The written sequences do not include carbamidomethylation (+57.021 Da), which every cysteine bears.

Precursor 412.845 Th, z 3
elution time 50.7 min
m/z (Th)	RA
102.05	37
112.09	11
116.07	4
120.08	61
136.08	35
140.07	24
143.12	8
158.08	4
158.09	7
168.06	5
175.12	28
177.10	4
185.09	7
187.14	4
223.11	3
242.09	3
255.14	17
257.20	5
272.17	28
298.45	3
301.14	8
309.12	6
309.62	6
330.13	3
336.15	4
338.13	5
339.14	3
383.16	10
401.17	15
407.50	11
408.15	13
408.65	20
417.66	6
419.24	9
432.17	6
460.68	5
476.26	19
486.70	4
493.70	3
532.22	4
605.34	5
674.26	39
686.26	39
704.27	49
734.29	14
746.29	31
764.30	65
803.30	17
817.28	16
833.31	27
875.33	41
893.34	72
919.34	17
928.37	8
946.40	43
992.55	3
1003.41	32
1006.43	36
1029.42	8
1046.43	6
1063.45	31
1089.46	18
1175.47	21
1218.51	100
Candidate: unidentified

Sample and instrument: For digestion, trypsin was used. Acquired on Q Exactive.